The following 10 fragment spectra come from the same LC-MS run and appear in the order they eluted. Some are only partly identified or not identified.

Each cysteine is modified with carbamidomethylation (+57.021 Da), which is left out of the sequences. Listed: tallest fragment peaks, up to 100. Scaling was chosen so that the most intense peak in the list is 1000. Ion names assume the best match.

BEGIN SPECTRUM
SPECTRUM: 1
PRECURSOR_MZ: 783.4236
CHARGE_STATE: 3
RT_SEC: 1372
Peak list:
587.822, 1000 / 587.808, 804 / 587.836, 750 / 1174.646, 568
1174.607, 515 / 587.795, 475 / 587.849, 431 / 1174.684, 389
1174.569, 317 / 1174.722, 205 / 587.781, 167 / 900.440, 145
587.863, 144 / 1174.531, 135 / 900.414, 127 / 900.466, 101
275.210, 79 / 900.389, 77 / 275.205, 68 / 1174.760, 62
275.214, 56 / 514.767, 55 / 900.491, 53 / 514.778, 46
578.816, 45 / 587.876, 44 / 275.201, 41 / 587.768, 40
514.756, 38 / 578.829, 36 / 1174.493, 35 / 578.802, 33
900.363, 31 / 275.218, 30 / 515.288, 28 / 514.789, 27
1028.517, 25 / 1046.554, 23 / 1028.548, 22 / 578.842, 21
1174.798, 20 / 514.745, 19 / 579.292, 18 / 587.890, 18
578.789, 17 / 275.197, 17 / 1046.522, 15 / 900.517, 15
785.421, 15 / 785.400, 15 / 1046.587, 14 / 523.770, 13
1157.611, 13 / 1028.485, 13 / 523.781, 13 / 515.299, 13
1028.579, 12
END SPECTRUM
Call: unknown
Measured neutral mass: 2347.249 Da

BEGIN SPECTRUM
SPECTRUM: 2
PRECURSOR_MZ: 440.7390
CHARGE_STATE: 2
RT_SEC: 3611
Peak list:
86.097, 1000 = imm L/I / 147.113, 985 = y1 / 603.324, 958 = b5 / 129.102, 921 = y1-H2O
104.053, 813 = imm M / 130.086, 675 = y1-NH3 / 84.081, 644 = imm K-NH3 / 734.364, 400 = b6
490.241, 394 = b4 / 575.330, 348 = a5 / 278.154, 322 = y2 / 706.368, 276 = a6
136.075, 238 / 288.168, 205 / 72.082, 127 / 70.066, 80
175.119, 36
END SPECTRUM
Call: GREFIMK
P(correct): 65%
Alternative assignments: none found
Measured neutral mass: 879.463 Da

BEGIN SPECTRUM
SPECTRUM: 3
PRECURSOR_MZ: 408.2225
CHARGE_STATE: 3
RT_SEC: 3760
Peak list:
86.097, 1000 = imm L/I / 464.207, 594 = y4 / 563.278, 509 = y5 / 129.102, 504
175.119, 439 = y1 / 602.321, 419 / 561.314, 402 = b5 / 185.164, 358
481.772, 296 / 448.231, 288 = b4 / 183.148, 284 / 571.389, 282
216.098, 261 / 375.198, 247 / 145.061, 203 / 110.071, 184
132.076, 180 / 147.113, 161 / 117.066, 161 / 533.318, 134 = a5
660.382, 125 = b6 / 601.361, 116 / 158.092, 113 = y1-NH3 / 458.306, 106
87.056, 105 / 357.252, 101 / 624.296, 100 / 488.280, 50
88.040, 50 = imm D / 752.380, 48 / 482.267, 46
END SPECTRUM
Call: RAGYIVVSSDR
P(correct): 95%
Alternative assignments: none found
Modifications: none | Monoisotopic mass: 1221.6466 Da | Error: -0.7 ppm | Bonds covered: 5 of 10 | Organism: Pseudomonas putida | Measured neutral mass: 1221.646 Da | Residues the ladder does not order: R1-Y4, S8-D10

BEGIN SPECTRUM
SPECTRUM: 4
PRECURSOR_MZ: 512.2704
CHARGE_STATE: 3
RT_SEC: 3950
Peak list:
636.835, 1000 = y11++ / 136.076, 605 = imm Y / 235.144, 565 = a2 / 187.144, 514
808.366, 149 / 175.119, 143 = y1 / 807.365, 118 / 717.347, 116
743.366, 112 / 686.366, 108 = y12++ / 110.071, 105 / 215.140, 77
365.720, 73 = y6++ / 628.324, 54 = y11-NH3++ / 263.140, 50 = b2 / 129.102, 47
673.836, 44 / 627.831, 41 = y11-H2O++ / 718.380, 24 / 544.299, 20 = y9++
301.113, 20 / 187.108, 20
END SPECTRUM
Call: YVGQLEDKVDGRR
P(correct): 85%
Alternative assignments: none found
Modifications: none | Monoisotopic mass: 1533.7900 Da | Error: -0.4 ppm | Bonds covered: 5 of 12 | Organism: Pseudomonas putida | Measured neutral mass: 1533.789 Da | Residues the ladder does not order: G3-Q4, L5-D7, K8-R12

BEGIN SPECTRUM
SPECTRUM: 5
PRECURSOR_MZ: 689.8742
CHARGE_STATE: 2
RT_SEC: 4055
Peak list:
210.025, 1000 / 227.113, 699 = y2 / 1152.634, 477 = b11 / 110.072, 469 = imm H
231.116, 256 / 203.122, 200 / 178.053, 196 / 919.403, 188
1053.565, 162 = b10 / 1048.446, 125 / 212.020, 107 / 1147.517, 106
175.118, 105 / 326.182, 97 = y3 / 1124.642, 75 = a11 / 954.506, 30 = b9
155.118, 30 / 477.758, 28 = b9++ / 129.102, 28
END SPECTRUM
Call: QTRPVGSEVVVHA
P(correct): 80%
Alternative assignments: none found
Measured neutral mass: 1377.734 Da

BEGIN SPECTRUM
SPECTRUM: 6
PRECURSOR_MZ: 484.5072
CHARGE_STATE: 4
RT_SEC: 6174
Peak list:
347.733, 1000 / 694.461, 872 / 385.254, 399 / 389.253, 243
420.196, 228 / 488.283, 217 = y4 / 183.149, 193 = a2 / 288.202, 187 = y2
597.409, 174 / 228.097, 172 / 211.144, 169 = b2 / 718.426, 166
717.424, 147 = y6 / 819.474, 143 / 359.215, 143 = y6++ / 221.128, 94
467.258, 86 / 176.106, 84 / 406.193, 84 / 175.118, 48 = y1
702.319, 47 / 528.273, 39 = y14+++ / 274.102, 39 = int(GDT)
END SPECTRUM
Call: IPAAPHLSCVGDTKAELR
P(correct): 90%
Alternative assignments: none found
Modifications: only the fixed ones | Monoisotopic mass: 1934.0044 Da | Error: -2.4 ppm | Bonds covered: 6 of 17 | Organism: Pseudomonas putida | Measured neutral mass: 1934.000 Da | Residues the ladder does not order: I1-P2, P5-D12, T13-K14, A15-E16

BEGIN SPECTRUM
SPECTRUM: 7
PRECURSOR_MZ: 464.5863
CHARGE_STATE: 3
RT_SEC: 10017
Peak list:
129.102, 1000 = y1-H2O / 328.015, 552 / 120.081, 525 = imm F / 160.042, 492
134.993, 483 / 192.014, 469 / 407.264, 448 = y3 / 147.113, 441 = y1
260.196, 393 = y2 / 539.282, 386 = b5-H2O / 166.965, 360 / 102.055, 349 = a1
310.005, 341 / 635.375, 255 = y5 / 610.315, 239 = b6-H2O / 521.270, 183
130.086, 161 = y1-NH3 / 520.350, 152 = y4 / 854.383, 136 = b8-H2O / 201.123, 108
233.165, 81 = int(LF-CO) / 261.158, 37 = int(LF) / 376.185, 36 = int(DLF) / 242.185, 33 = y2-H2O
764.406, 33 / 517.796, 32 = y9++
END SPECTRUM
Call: EDLKAAEDLFLK
P(correct): 99%
Alternative assignments: none found
Modifications: none | Monoisotopic mass: 1390.7344 Da | Error: +1.9 ppm | Bonds covered: 6 of 11 | Organism: Pseudomonas putida | Measured neutral mass: 1390.737 Da | Residues the ladder does not order: E1-L3, K4-E7

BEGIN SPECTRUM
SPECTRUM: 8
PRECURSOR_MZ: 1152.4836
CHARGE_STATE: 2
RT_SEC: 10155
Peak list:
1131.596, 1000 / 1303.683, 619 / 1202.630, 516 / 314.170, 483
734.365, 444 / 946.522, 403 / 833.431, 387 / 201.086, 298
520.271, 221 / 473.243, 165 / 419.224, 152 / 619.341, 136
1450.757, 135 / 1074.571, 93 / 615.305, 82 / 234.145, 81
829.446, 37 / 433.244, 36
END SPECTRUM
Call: not identified
Measured neutral mass: 2302.953 Da

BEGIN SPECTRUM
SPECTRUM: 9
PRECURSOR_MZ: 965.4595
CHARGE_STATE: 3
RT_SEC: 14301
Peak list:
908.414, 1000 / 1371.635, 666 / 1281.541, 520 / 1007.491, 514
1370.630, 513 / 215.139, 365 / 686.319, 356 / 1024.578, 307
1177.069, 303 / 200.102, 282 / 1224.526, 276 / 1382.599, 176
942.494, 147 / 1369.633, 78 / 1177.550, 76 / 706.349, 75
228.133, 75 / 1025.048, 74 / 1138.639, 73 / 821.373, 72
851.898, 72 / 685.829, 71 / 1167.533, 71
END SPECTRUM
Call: no peptide assigned
Measured neutral mass: 2893.357 Da

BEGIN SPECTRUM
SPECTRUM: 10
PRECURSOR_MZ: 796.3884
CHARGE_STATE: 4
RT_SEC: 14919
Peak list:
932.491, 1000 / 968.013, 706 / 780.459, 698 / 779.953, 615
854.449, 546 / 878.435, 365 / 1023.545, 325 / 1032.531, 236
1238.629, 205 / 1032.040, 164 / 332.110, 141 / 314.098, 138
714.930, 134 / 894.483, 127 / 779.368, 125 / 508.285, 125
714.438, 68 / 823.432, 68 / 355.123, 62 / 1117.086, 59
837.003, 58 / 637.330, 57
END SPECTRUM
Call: unassigned
Measured neutral mass: 3181.524 Da

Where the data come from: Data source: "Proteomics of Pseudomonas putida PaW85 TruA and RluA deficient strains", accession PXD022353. Sample: Pseudomonas putida KT2440. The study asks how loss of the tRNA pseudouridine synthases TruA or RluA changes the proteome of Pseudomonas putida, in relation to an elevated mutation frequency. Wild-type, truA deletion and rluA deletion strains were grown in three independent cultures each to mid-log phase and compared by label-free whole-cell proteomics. Cells grown in M9 glucose + casamino acids to mid-log (OD580 ~1.0); whole-cell proteome trypsin digested; label-free LC-MS/MS on Agilent 1200 nanoLC with LTQ Orbitrap XL; MaxQuant/Perseus quantification. The sample: strain: PaW85 (KT2440 isogenic); material: whole cells; genotype: truA deletion; medium: M9 glucose + casamino acids; time: mid-log phase. Peptides were generated by digestion with trypsin. The spectra were recorded on LTQ Orbitrap XL.